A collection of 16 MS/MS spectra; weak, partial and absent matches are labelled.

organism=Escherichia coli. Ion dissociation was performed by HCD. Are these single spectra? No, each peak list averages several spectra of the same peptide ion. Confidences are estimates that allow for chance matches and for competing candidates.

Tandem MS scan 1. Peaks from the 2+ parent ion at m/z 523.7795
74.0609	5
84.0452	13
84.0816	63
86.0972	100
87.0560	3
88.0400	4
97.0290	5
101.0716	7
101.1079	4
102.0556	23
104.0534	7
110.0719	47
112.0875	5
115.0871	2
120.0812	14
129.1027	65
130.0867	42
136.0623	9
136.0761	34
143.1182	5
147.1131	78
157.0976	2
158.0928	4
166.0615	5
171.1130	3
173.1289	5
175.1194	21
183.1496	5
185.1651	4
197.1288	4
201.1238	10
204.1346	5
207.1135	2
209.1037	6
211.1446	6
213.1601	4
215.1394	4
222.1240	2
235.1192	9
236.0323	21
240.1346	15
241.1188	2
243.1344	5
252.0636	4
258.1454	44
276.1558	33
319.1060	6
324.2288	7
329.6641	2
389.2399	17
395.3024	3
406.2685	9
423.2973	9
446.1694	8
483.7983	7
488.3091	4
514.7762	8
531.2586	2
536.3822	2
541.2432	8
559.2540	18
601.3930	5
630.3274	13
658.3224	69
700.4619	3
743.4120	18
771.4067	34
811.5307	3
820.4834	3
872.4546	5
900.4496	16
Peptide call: SGIDWVLEK
Confidence in the match: almost certain, 98%
Intensity explained: 69%
Peak labels: 84.0452 (immonium E-H2O) | 84.0816 (immonium K-NH3) | 86.0972 (immonium L/I) | 88.0400 (immonium D) | 101.1079 (immonium K) | 102.0556 (immonium E) | 129.1027 (y1-H2O) | 130.0867 (y1-NH3) | 143.1182 (int(GI-CO)) | 147.1131 (y1) | 171.1130 (int(GI)) | 185.1651 (int(VL-CO)) | 213.1601 (int(VL)) | 215.1394 (int(LE-CO)) | 240.1346 (b3-H2O) | 243.1344 (int(LE)) | 258.1454 (b3) | 276.1558 (y2) | 389.2399 (y3) | 488.3091 (y4) | 514.7762 (precursor-H2O++) | 531.2586 (a5) | 541.2432 (b5-H2O) | 559.2540 (b5) | 630.3274 (a6) | 658.3224 (b6) | 743.4120 (a7) | 771.4067 (b7) | 872.4546 (a8) | 900.4496 (b8)

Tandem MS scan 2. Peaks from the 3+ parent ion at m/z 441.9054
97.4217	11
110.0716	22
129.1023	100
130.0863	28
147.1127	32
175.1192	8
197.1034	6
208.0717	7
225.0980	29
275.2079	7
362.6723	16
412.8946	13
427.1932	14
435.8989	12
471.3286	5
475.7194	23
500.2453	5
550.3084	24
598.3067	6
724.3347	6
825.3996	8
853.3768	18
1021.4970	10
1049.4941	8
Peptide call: SHIRDDEPVKK
Confidence in the match: almost certain, 99%
Intensity explained: 91%
Organism: Escherichia coli
Peak labels: 110.0716 (immonium H) | 129.1023 (y1-H2O) | 130.0863 (y1-NH3) | 147.1127 (y1) | 197.1034 (a2) | 225.0980 (b2) | 275.2079 (y2) | 362.6723 (b6++) | 412.8946 (y10+++) | 427.1932 (b7++) | 435.8989 (precursor-H2O+++) | 471.3286 (y4) | 475.7194 (b8++) | 500.2453 (int(IRDD)) | 550.3084 (y9++) | 724.3347 (b6) | 853.3768 (b7) | 1021.4970 (a9) | 1049.4941 (b9)

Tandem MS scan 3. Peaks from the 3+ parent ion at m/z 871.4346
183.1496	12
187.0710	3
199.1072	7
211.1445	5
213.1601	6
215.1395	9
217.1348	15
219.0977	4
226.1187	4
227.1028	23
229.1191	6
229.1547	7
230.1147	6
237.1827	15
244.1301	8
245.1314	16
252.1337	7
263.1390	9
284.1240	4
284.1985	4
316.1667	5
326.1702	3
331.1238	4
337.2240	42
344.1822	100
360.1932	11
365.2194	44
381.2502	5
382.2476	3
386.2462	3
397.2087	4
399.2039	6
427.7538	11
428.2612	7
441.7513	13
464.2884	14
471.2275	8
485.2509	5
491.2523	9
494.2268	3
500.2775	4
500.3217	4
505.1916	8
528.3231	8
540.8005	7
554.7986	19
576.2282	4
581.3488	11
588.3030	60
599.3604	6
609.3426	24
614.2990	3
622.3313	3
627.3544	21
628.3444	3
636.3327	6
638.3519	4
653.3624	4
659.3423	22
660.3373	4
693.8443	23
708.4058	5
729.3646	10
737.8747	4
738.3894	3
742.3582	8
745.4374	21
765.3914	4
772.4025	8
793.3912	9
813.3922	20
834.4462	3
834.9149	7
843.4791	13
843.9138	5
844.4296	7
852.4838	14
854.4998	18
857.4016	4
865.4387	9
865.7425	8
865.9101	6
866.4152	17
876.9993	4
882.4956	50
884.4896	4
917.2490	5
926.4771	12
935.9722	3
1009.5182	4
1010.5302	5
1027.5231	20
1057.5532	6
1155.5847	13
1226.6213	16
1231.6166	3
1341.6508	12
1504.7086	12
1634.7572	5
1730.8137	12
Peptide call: RIAFVTGHPEYDAQTLAQEYFR
Confidence in the match: almost certain, 99%
Intensity explained: 33%
Peak labels: 441.7513 (b8++) | 485.2509 (y3) | 505.1916 (int(PEYD)) | 554.7986 (b10++) | 576.2282 (int(PEYDA)) | 614.2990 (y4) | 636.3327 (b11++) | 693.8443 (b12++) | 729.3646 (b13++) | 742.3582 (y5) | 745.4374 (b7) | 793.3912 (b14++) | 813.3922 (y6) | 834.9149 (b15-H2O++) | 843.9138 (b15++) | 844.4296 (b15++ iso1) | 854.4998 (a8) | 857.4016 (y14-NH3++) | 865.4387 (precursor-H2O+++) | 865.9101 (y14++) | 882.4956 (b8) | 926.4771 (y7) | 935.9722 (b17++) | 1009.5182 (y8-H2O) | 1027.5231 (y8) | 1155.5847 (y9) | 1226.6213 (y10) | 1341.6508 (y11) | 1504.7086 (y12) | 1730.8137 (y14)

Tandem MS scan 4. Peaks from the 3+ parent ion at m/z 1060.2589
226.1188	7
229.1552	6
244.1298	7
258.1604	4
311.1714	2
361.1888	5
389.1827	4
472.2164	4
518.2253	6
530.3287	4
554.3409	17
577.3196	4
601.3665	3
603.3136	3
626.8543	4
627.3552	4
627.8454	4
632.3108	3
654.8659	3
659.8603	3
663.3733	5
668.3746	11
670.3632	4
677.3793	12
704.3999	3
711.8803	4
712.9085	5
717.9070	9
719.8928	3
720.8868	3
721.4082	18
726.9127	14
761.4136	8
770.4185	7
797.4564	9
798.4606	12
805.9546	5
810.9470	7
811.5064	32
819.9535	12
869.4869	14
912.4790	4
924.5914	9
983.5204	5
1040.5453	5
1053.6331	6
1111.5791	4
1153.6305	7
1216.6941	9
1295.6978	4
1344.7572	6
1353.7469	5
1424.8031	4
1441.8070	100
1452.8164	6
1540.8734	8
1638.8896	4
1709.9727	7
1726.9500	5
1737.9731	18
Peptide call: RIGQVKDENITVVWVPGAYELPLAAGALAK
Confidence in the match: almost certain, 99%
Intensity explained: 76%
Organism: Escherichia coli
Peak labels: 226.1188 (int(PGA)) | 244.1298 (int(KD)) | 389.1827 (int(PGAY)) | 518.2253 (int(PGAYE)) | 530.3287 (y6) | 554.3409 (b5) | 577.3196 (b10++) | 601.3665 (y7) | 627.8454 (b11++) | 668.3746 (b12-H2O++) | 677.3793 (b12++) | 717.9070 (b13-H2O++) | 721.4082 (y15++) | 726.9127 (b13++) | 797.4564 (b7) | 810.9470 (b14-H2O++) | 811.5064 (y9) | 819.9535 (b14++) | 869.4869 (b15++) | 924.5914 (y10) | 1040.5453 (b9) | 1053.6331 (y11) | 1153.6305 (b10) | 1216.6941 (y12) | 1344.7572 (y14) | 1353.7469 (b12) | 1441.8070 (y15) | 1452.8164 (b13) | 1540.8734 (y16) | 1638.8896 (b14) | 1709.9727 (a15) | 1726.9500 (y17) | 1737.9731 (b15)

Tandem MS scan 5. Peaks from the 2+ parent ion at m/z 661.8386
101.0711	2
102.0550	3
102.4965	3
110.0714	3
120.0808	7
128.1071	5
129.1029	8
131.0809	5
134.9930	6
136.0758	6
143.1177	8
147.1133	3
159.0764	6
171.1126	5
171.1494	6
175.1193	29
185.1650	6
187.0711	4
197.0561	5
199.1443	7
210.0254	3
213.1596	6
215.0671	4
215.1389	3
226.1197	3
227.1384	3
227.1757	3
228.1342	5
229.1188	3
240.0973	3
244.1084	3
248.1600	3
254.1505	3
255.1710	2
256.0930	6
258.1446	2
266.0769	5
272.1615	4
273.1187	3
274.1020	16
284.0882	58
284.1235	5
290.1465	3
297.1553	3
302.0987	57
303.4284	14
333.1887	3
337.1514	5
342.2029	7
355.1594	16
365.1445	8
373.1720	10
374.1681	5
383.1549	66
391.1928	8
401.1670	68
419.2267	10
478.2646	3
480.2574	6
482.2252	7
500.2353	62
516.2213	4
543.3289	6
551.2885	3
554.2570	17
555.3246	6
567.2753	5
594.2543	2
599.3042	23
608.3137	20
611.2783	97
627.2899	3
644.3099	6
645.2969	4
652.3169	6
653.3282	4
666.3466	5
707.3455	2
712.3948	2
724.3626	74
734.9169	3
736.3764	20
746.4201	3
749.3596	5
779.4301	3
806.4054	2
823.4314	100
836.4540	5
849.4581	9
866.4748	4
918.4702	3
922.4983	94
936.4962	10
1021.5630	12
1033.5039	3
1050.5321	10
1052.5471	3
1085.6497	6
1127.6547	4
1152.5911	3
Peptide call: SALN[Deamidated]SLQGAFSAR
Confidence in the match: highly likely, 90%
Intensity explained: 11%
Organism: Escherichia coli
Peak labels: 101.0711 (immonium Q) | 120.0808 (immonium F) | 131.0809 (a2) | 159.0764 (b2) | 175.1193 (y1) | 254.1505 (b3-H2O) | 272.1615 (b3) | 333.1887 (y3) | 480.2574 (y4) | 551.2885 (y5) | 608.3137 (y6) | 653.3282 (precursor-NH3++) | 736.3764 (y7) | 849.4581 (y8) | 918.4702 (y9-H2O) | 936.4962 (y9) | 1033.5039 (y10-H2O)

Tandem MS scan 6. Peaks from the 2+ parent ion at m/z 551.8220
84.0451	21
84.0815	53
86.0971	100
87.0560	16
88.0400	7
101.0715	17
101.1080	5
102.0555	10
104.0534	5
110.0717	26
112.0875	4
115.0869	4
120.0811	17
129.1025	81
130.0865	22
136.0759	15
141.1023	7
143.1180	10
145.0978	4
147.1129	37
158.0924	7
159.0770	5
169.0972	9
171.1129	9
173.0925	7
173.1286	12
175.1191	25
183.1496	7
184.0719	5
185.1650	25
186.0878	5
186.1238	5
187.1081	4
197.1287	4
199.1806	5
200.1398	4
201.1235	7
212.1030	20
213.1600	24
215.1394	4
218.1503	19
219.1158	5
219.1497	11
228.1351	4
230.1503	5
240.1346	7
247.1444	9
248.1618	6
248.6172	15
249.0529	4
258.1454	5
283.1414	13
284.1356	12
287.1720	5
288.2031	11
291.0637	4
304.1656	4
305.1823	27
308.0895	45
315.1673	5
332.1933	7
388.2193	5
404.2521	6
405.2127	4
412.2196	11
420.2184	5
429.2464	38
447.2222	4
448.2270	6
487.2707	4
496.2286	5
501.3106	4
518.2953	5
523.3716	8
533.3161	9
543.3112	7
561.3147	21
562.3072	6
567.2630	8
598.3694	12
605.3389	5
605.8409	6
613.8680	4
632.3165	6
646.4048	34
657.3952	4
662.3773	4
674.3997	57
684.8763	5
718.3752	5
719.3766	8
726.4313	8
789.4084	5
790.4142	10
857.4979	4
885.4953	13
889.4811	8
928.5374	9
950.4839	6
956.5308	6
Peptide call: RSGFLIPNAK
Confidence in the match: almost certain, 99%
Intensity explained: 50%
Organism: Escherichia coli
Peak labels: 84.0815 (immonium K-NH3) | 86.0971 (immonium L/I) | 87.0560 (immonium N) | 101.1080 (immonium K) | 112.0875 (immonium R-NH3) | 120.0811 (immonium F) | 129.1025 (y1-H2O) | 130.0865 (y1-NH3) | 147.1129 (y1) | 200.1398 (y2-H2O) | 201.1235 (y2-NH3) | 218.1503 (y2) | 283.1414 (int(PNA)) | 284.1356 (b3-NH3) | 315.1673 (y3-NH3) | 332.1933 (y3) | 405.2127 (int(SGFL)) | 412.2196 (y4-NH3) | 429.2464 (y4) | 448.2270 (b4) | 533.3161 (a5) | 543.3112 (precursor-NH3++) | 561.3147 (b5) | 646.4048 (a6) | 674.3997 (b6) | 857.4979 (a8) | 885.4953 (b8) | 928.5374 (a9) | 956.5308 (b9)

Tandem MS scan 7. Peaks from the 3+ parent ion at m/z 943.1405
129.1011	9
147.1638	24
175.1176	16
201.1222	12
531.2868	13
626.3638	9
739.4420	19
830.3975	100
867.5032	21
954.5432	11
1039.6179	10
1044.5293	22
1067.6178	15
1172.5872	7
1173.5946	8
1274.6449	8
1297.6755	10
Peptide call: RLENLLQSIN[Deamidated]DEQTQTLPSDELNR
Confidence in the match: highly likely, 90%
Intensity explained: 84%
Organism: Escherichia coli
Peak labels: 175.1176 (y1) | 201.1222 (int(SI)) | 531.2868 (y4) | 626.3638 (b5) | 739.4420 (b6) | 830.3975 (y7) | 867.5032 (b7) | 1039.6179 (a9) | 1044.5293 (y9) | 1067.6178 (b9) | 1172.5872 (y10) | 1173.5946 (y10 iso1) | 1297.6755 (b11)

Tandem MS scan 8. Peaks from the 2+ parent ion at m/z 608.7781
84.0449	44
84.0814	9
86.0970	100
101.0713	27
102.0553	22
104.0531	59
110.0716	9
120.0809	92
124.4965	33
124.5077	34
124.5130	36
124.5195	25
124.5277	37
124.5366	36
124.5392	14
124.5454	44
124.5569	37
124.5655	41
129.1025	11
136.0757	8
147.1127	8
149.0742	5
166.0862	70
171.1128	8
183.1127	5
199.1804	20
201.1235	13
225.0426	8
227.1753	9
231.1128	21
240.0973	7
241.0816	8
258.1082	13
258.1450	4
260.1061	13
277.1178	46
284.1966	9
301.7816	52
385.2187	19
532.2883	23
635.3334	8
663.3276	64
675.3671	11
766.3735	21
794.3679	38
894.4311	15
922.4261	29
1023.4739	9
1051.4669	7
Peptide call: RLDFMMQEF
Confidence in the match: almost certain, 99%
Intensity explained: 57%
Organism: Escherichia coli
Peak labels: 84.0449 (immonium E-H2O) | 86.0970 (immonium L/I) | 101.0713 (immonium Q) | 102.0553 (immonium E) | 104.0531 (immonium M) | 120.0809 (immonium F) | 166.0862 (y1) | 240.0973 (int(QE-H2O)) | 258.1082 (int(QE)) | 260.1061 (int(MQ)) | 277.1178 (y2-H2O) | 385.2187 (b3) | 532.2883 (b4) | 635.3334 (a5) | 663.3276 (b5) | 766.3735 (a6) | 794.3679 (b6) | 894.4311 (a7) | 922.4261 (b7) | 1023.4739 (a8) | 1051.4669 (b8)

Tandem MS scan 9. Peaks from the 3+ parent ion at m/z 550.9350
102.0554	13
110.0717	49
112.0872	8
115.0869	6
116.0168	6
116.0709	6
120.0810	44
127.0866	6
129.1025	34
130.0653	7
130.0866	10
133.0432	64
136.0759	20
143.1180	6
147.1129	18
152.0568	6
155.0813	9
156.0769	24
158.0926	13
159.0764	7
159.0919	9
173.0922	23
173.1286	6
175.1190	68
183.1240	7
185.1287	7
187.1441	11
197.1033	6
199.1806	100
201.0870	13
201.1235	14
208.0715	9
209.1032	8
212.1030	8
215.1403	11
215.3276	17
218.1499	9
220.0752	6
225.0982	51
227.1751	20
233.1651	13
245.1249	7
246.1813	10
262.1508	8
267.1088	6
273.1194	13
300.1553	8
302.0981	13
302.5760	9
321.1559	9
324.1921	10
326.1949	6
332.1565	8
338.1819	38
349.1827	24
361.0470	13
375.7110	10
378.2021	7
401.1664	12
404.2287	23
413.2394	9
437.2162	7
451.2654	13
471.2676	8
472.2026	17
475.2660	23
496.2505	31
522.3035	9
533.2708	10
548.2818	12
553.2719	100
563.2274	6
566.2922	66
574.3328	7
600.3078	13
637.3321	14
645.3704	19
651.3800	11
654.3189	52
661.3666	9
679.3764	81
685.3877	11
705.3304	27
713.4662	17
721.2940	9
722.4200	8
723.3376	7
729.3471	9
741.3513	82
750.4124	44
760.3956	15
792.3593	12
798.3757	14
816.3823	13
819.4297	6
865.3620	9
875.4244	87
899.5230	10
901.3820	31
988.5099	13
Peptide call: SHLLDLAC[Carbamidomethyl]STGFSSR
Confidence in the match: almost certain, 99%
Intensity explained: 56%
Peak labels: 110.0717 (immonium H) | 112.0872 (immonium R-NH3) | 120.0810 (immonium F) | 133.0432 (immonium C(cam)) | 158.0926 (y1-NH3) | 159.0764 (int(TG)) | 175.1190 (y1) | 185.1287 (int(LA)) | 197.1033 (a2) | 199.1806 (int(LL-CO)) | 225.0982 (b2) | 227.1751 (int(LL)) | 245.1249 (y2-NH3) | 262.1508 (y2) | 300.1553 (int(DLA)) | 332.1565 (y3-NH3) | 338.1819 (b3) | 349.1827 (y3) | 375.7110 (b7++) | 413.2394 (int(LDLA)) | 451.2654 (b4) | 496.2505 (y4) | 548.2818 (b5-H2O) | 553.2719 (y5) | 566.2922 (b5) | 651.3800 (a6) | 654.3189 (y6) | 661.3666 (b6-H2O) | 679.3764 (b6) | 722.4200 (a7) | 723.3376 (y7-H2O) | 741.3513 (y7) | 750.4124 (b7) | 901.3820 (y8)

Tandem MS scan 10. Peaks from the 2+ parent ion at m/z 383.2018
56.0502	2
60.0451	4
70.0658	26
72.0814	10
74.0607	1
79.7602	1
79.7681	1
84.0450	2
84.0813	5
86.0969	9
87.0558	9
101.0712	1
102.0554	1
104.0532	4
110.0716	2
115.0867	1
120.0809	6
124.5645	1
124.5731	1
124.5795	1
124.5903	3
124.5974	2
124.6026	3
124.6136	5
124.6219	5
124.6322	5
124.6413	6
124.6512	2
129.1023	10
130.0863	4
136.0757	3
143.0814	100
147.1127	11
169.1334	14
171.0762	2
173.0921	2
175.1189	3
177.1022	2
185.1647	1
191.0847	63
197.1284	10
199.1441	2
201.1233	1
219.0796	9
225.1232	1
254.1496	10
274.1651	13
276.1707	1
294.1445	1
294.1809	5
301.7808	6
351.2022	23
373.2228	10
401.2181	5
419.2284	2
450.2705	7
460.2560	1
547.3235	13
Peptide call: SMPVGFK
Confidence in the match: almost certain, 99%
Intensity explained: 55%
Organism: Escherichia coli
Peak labels: 60.0451 (a1) | 70.0658 (immonium P) | 72.0814 (immonium V) | 84.0813 (immonium K-NH3) | 104.0532 (immonium M) | 120.0809 (immonium F) | 129.1023 (y1-H2O) | 130.0863 (y1-NH3) | 147.1127 (y1) | 169.1334 (int(PV-CO)) | 191.0847 (a2) | 197.1284 (int(PV)) | 219.0796 (b2) | 254.1496 (int(PVG)) | 274.1651 (y5++) | 276.1707 (y2-H2O) | 294.1809 (y2) | 351.2022 (y3) | 401.2181 (int(PVGF)) | 450.2705 (y4) | 547.3235 (y5)

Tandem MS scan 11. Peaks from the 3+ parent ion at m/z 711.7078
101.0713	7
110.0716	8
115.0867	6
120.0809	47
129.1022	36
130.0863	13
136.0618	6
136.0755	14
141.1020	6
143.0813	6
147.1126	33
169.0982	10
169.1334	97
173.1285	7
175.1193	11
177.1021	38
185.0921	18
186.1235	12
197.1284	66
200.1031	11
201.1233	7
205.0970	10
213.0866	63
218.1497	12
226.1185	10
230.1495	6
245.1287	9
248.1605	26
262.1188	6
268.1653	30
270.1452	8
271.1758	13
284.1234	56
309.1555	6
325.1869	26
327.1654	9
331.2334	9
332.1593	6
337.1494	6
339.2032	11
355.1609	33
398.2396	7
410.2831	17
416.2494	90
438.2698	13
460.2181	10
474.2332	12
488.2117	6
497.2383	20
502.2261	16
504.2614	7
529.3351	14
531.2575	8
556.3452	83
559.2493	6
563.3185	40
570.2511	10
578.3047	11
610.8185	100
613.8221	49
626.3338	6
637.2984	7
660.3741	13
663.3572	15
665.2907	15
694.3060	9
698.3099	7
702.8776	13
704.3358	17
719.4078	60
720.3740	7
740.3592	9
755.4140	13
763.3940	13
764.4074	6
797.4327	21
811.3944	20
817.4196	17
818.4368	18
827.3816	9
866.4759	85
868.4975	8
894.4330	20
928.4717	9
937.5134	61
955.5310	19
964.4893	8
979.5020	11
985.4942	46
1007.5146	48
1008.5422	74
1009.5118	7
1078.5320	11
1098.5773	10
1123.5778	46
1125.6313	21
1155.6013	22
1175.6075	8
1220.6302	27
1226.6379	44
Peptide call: RGTPYEIFN[Deamidated]VSLTQTLHR
Confidence in the match: highly likely, 90%
Intensity explained: 12%
Organism: Escherichia coli
Peak labels: 101.0713 (immonium Q) | 110.0716 (immonium H) | 120.0809 (immonium F) | 136.0755 (immonium Y) | 175.1193 (y1) | 474.2332 (b8-NH3++) | 531.2575 (b9-H2O++) | 704.3358 (b6) | 755.4140 (y6) | 817.4196 (b7) | 818.4368 (b7 iso1) | 868.4975 (y7) | 937.5134 (y8-H2O) | 955.5310 (y8) | 964.4893 (b8)

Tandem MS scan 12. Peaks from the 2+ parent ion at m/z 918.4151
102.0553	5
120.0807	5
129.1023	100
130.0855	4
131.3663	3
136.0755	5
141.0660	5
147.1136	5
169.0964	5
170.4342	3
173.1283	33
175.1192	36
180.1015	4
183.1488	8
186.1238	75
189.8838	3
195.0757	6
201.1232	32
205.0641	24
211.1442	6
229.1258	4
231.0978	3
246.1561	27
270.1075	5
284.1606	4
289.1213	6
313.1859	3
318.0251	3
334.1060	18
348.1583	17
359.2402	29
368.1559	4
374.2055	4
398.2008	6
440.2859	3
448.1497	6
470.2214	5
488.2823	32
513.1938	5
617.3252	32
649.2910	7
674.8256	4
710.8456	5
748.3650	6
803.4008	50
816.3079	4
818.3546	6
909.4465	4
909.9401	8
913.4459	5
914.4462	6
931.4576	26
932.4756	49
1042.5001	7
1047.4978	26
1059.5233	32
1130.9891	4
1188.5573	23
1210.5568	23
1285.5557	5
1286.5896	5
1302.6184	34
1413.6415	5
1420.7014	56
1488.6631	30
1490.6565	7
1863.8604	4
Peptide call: SIM[Oxidation]GENEQQWEELAR
Confidence in the match: almost certain, 99%
Intensity explained: 51%
Organism: Escherichia coli
Peak labels: 102.0553 (immonium E) | 173.1283 (a2) | 175.1192 (y1) | 201.1232 (b2) | 205.0641 (int(M[Oxidation]G)) | 229.1258 (y2-NH3) | 246.1561 (y2) | 284.1606 (b3-CH4SO) | 334.1060 (int(M[Oxidation]GE)) | 348.1583 (b3) | 359.2402 (y3) | 448.1497 (int(M[Oxidation]GEN)) | 470.2214 (b5-CH4SO) | 488.2823 (y4) | 617.3252 (y5) | 803.4008 (y6) | 818.3546 (y13++) | 913.4459 (y7-H2O) | 914.4462 (y7-NH3) | 931.4576 (y7) | 1042.5001 (y8-NH3) | 1059.5233 (y8) | 1188.5573 (y9) | 1302.6184 (y10) | 1413.6415 (y11-H2O) | 1488.6631 (y12)

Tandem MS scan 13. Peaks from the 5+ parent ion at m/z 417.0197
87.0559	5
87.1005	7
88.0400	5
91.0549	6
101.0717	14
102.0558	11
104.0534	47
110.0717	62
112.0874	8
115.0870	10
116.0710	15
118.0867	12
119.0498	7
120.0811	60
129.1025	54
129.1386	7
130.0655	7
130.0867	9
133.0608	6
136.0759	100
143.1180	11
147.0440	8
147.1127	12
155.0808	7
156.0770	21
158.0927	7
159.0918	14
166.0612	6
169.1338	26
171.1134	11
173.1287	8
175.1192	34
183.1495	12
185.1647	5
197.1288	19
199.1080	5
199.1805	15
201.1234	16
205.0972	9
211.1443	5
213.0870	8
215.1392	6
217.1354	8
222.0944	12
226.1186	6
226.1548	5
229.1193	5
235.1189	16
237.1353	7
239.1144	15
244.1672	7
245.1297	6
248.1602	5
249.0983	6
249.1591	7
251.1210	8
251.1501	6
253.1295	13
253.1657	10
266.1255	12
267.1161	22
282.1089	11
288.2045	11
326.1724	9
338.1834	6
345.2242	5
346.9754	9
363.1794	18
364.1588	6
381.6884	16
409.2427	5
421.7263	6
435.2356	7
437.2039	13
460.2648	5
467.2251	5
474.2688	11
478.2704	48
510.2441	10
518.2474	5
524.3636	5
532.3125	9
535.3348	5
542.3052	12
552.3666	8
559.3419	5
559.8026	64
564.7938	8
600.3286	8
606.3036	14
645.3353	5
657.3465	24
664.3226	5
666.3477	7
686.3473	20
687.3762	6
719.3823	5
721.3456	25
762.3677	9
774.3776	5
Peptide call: SIHTIDATQPLEAVMDAIR
Confidence in the match: more likely than not, 75%
Peak labels: 88.0400 (immonium D) | 101.0717 (immonium Q) | 102.0558 (immonium E) | 104.0534 (immonium M) | 110.0717 (immonium H) | 112.0874 (immonium R-NH3) | 158.0927 (y1-NH3) | 173.1287 (a2) | 175.1192 (y1) | 201.1234 (b2) | 288.2045 (y2) | 338.1834 (b3) | 474.2688 (y4)

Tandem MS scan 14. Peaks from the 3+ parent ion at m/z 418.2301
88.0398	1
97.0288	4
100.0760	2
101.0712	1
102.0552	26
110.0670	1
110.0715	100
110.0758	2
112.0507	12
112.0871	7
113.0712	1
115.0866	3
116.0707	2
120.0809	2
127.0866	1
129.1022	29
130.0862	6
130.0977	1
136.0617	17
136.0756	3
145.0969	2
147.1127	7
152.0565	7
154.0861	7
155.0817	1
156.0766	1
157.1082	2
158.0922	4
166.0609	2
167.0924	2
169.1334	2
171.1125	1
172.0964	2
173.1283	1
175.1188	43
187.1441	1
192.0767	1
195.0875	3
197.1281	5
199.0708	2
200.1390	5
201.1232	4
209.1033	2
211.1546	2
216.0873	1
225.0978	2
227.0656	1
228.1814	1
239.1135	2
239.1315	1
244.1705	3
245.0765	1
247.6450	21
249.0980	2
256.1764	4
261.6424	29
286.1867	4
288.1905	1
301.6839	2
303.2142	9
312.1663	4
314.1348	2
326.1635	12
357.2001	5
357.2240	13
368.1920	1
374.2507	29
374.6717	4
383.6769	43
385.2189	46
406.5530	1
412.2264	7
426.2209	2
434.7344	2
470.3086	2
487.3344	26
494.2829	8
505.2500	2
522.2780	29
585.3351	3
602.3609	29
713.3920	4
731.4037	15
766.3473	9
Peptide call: RVEHEDIAKR
Confidence in the match: almost certain, 99%
Intensity explained: 75%
Organism: Escherichia coli
Peak labels: 88.0398 (immonium D) | 102.0552 (immonium E) | 110.0715 (immonium H) | 112.0871 (immonium R-NH3) | 120.0809 (b2-NH3++) | 157.1082 (y1-H2O) | 158.0922 (y1-NH3) | 175.1188 (y1) | 200.1390 (int(AK)) | 227.0656 (int(ED-H2O)) | 228.1814 (a2) | 244.1705 (y4++) | 245.0765 (int(ED)) | 256.1764 (b2) | 261.6424 (b4++) | 286.1867 (y2-NH3) | 301.6839 (y5++) | 303.2142 (y2) | 326.1635 (b5++) | 357.2001 (y6-H2O++) | 357.2240 (a3) | 368.1920 (b3-NH3) | 374.2507 (y3) | 374.6717 (b6-H2O++) | 383.6769 (b6++) | 385.2189 (b3) | 412.2264 (precursor-H2O+++) | 426.2209 (y7-NH3++) | 434.7344 (y7++) | 470.3086 (y4-NH3) | 487.3344 (y4) | 494.2829 (a4) | 505.2500 (b4-NH3) | 522.2780 (b4) | 585.3351 (y5-NH3) | 602.3609 (y5) | 713.3920 (y6-H2O) | 731.4037 (y6) | 766.3473 (b6)

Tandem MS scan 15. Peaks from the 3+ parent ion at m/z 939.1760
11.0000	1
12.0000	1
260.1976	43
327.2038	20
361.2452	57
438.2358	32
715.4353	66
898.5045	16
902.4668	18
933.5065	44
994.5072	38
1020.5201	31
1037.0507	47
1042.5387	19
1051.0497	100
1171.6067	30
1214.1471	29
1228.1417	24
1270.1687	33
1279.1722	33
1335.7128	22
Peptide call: RLLYEMVDREIANAQQGLPSGITLK
Confidence in the match: highly likely, 90%
Intensity explained: 66%
Organism: Escherichia coli
Peak labels: 260.1976 (y2) | 361.2452 (y3) | 715.4353 (y7) | 898.5045 (y17++) | 933.5065 (precursor-NH3+++) | 994.5072 (b17++) | 1020.5201 (b8) | 1042.5387 (b18-NH3++) | 1051.0497 (b18++) | 1171.6067 (b21++) | 1228.1417 (b22++)

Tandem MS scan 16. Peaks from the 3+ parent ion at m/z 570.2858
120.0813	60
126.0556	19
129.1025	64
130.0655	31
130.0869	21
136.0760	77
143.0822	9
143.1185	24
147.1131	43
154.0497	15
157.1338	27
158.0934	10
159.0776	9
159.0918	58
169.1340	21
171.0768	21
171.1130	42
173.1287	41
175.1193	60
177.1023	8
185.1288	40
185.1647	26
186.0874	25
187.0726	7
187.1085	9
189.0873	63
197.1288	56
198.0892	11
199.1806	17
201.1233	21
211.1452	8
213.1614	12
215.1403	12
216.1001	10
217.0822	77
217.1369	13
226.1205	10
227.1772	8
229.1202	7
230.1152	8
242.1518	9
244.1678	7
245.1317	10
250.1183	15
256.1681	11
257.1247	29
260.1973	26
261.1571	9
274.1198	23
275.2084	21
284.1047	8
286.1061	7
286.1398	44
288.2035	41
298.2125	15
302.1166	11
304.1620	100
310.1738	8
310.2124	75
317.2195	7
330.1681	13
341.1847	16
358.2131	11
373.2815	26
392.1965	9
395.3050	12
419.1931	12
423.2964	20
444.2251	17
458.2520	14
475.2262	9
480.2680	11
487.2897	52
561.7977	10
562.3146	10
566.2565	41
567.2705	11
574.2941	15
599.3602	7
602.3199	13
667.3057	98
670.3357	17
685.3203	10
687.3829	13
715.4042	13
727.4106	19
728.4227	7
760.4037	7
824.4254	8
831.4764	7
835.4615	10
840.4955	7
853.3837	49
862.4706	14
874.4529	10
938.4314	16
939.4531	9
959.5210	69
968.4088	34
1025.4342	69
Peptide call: SELAAN[Deamidated]YPFIDPDKK
Confidence in the match: almost certain, 99%
Intensity explained: 28%
Organism: Escherichia coli
Peak labels: 120.0813 (immonium F) | 129.1025 (y1-H2O) | 130.0869 (y1-NH3) | 136.0760 (immonium Y) | 147.1131 (y1) | 187.1085 (y3-NH3++) | 189.0873 (a2) | 217.0822 (b2) | 256.1681 (int(LAA)) | 275.2084 (y2) | 330.1681 (b3) | 341.1847 (int(PDK)) | 358.2131 (int(PFI)) | 480.2680 (y8++) | 487.2897 (y4) | 561.7977 (y9++) | 602.3199 (y5) | 685.3203 (int(PFIDPD)) | 715.4042 (y6) | 862.4706 (y7) | 959.5210 (y8)